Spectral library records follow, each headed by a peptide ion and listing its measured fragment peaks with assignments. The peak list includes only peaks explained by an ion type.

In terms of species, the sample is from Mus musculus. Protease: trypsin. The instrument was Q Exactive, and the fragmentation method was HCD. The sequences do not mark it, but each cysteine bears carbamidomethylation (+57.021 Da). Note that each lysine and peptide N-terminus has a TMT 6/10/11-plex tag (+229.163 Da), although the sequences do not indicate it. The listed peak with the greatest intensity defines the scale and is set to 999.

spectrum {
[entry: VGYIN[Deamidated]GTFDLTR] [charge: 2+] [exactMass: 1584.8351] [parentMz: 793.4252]
# ProductMz;int;label
112.0874;43;imm R-NH3
120.0812;162;imm F
136.0759;42;imm Y
157.1084;27;y1-H2O
158.0925;98;y1-NH3
159.0765;18;GT internal
175.1191;436;y1
187.1444;33;LT-CO internal
201.1234;19;IN[Deamidated]-CO internal
215.1392;41;LT internal
221.1288;26;TF-CO internal
229.1183;14;IN[Deamidated] internal
230.1703;999;tag ion
249.1238;17;TF internal
259.1402;94;y2-NH3
263.1029;36;FD internal
276.1670;63;y2
301.2439;291;a1
329.2387;261;b1
364.1499;33;TFD internal
371.2408;33;y3-H2O
372.2224;34;y3-NH3
386.2601;282;b2
389.2509;572;y3
421.1718;37;N[Deamidated]GTF internal
487.2508;26;y4-NH3
504.2789;28;y4
521.3288;258;a3
549.3239;412;b3
634.3195;15;y5-NH3
634.4132;83;a4
651.3458;18;y5
662.4078;183;b4
777.4349;335;b5
791.4045;38;y7-H2O
809.4154;631;y7
834.4549;46;b6
906.4310;32;y8-H2O
907.4207;46;y8-NH3
917.4952;25;b7-H2O
924.4422;137;y8
935.5034;39;b7
1037.5298;18;y9
1197.5978;82;b9
1257.6101;46;y11
}
Posterior probability: 99%

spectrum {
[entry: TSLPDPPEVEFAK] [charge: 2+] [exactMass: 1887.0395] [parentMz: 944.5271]
# ProductMz;int;label
102.0555;17;imm E
120.0812;42;imm F
195.1135;21;PP internal
199.1081;25;PE-CO internal
213.0873;30;PD internal
227.1029;35;PE internal
229.1188;18;EV internal
230.1705;999;tag ion
303.2237;88;a1
324.1559;50;PPE internal
326.1709;20;LPD internal
331.2182;224;b1
376.2760;247;y1
390.2549;93;a2
400.2397;161;b2-H2O
418.2503;557;b2
423.2245;48;LPDP internal
447.3135;145;y2
503.3398;225;a3
513.3237;94;b3-H2O
531.3347;312;b3
552.2662;42;PPEVE internal
573.3238;65;y8 2+
594.3819;175;y3
628.3881;22;b4
699.3339;13;PPEVEF internal
723.4229;61;y4
743.4146;543;b5
822.4928;65;y5
951.5369;34;y6
1048.5889;56;y7
1127.6292;20;y8-H2O
1145.6418;356;y8
1357.7211;22;y10
1358.7261;23;y10 M+1
}
Posterior probability: 99%

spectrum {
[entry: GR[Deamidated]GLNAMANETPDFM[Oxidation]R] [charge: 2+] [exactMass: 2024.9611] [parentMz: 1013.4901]
# ProductMz;int;label
112.0875;39;imm R-NH3
120.0812;140;imm F
158.0924;131;y1-NH3
175.1192;505;y1
230.1705;982;tag ion
287.1916;99;b1
405.2249;999;y3-CH4SO
427.2493;31;b2-NH3
444.2767;110;b2
469.2232;124;y3
484.2720;38;b3-NH3
501.2990;150;b3
586.3877;119;a4
614.3823;110;b4
617.3065;168;y5-CH4SO
711.3982;117;b5-NH3
718.3522;173;y6-CH4SO
728.4253;126;b5
782.4368;82;b6-NH3
799.4628;176;b6
902.5109;29;a7
913.4781;36;b7-NH3
930.5010;96;b7
961.4325;38;y8-CH4SO
981.4886;210;parent-CH4SO 2+
981.9890;285;parent-CH4SO 2+ M+1
1001.5385;45;b8
1032.4778;98;y9-CH4SO
1163.5156;35;y10-CH4SO
1348.5906;93;y12-CH4SO
1461.6740;33;y13-CH4SO
}
Posterior probability: 90%

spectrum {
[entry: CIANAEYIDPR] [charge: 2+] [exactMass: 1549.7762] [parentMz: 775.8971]
# ProductMz;int;label
112.0875;37;imm R-NH3
133.0434;20;imm C(cam)
136.0760;85;imm Y
157.1088;28;y1-H2O
158.0927;70;y1-NH3
175.1193;416;y1
230.1706;145;tag ion
254.1615;64;y2-H2O
255.1456;78;y2-NH3
272.1720;999;y2
362.2063;57;a1
390.2014;136;b1
475.2906;46;a2
503.2856;67;b2
574.3227;62;b3
688.3655;82;b4
759.4029;43;b5
860.4500;19;a6
888.4453;84;b6
1051.5117;25;b7
1279.6240;32;b9
}
Posterior probability: 99%